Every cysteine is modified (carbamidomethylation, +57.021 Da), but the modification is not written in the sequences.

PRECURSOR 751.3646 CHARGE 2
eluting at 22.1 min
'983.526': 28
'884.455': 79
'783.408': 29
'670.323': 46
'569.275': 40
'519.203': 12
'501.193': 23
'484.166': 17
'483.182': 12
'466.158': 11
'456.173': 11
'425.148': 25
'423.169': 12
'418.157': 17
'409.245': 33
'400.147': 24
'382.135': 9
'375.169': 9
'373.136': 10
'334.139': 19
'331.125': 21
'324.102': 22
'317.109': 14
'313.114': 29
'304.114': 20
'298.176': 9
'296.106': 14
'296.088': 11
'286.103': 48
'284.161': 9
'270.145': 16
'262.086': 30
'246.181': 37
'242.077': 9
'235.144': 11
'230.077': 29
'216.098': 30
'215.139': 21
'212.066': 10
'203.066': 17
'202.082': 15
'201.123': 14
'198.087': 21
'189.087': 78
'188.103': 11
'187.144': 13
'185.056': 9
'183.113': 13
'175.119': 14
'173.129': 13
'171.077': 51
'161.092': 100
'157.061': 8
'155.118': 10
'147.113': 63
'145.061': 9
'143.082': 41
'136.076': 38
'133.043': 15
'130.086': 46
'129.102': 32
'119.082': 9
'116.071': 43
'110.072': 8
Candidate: TSDNTVTLTCYVK
Conf.: very strong
Modifications: only the fixed ones
Calculated mass: 1500.7130 Da
Intensity explained: 80%
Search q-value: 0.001
Measured neutral mass: 1500.715 Da
Termini: one end was not made by the enzyme
Peaks accounted for:
'983.526': 28 y8
'884.455': 79 y7
'783.408': 29 y6
'670.323': 46 y5
'569.275': 40 y4
'519.203': 12 b5
'501.193': 23 b5-18
'484.166': 17 unknown
'483.182': 12 unknown
'466.158': 11 unknown
'456.173': 11 unknown
'425.148': 25 TCY internal
'423.169': 12 CYV internal
'418.157': 17 b4
'409.245': 33 y3
'400.147': 24 b4-18
'382.135': 9 unknown
'375.169': 9 LTC internal
'373.136': 10 unknown
'334.139': 19 unknown
'331.125': 21 DNT internal
'324.102': 22 CY internal
'317.109': 14 SDN internal
'313.114': 29 DNT-18 internal
'304.114': 20 b3
'298.176': 9 unknown
'296.106': 14 CY-28 internal
'296.088': 11 unknown
'286.103': 48 b3-18
'284.161': 9 unknown
'270.145': 16 unknown
'262.086': 30 TC internal
'246.181': 37 y2
'242.077': 9 unknown
'235.144': 11 unknown
'230.077': 29 DN internal
'216.098': 30 NT internal
'215.139': 21 TL internal
'212.066': 10 unknown
'203.066': 17 SD internal
'202.082': 15 DN-28 internal
'201.123': 14 TV internal
'198.087': 21 NT-18 internal
'189.087': 78 b2
'188.103': 11 NT-28 internal
'187.144': 13 TL-28 internal
'185.056': 9 SD-18 internal
'183.113': 13 TV-18 internal
'175.119': 14 unknown
'173.129': 13 TV-28 internal
'171.077': 51 b2-18
'161.092': 100 a2
'157.061': 8 unknown
'155.118': 10 unknown
'147.113': 63 y1
'145.061': 9 unknown
'143.082': 41 unknown
'136.076': 38 Y immonium
'133.043': 15 C(cam) immonium
'130.086': 46 y1-17
'129.102': 32 y1-18
'119.082': 9 unknown
'116.071': 43 unknown
'110.072': 8 unknown

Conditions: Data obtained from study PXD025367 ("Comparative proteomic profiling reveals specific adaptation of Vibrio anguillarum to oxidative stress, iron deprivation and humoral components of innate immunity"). Cultures in LB with 2% salt (LBs20) at 25°C harvested at several OD600 values or grown in M9va with salmon serum; pellet and secretome separated, bead homogenization, TCA precipitation, trypsin digestion, nanoLC-MS/MS on Ultimate 3000 with Q Exactive. Conditions of this sample: organism: Vibrio anguillarum. Proteolytic enzyme: trypsin. Instrument: Q Exactive; fragmentation: HCD.